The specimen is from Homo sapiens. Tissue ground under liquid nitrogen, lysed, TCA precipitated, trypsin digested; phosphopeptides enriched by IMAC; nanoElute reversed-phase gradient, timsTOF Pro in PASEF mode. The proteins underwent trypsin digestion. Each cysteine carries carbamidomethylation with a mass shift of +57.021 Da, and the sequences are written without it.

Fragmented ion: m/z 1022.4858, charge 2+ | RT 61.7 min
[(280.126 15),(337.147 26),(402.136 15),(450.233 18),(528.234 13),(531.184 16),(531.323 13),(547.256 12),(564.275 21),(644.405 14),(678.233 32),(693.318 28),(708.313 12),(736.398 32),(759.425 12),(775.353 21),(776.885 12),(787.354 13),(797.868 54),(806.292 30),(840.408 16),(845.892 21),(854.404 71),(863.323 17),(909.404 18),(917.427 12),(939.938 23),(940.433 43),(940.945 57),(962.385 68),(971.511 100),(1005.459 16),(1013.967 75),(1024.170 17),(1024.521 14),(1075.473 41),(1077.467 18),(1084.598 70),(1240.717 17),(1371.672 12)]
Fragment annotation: y2 +NF 280.126 | y3 +G 337.147 | y4 +I 450.233 | y5 +N 564.275 | y6 +E 693.318 | b7 787.354 | b13²⁺ 797.868 | b14²⁺ +I 854.404 | b16²⁺ +GN 939.938 | y8-NH3 917.427 | b14-NH3²⁺ 845.892 | parent-NH3²⁺ 1013.967 | b16²⁺+i 940.433
Ranked matches:
#1 INESTQNWHQLENIGNF [0.90]
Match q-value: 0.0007
Protein's organism: Homo sapiens
Specificity: one end was not made by the enzyme
Stretches of unproven order: I1-N7, W8-L11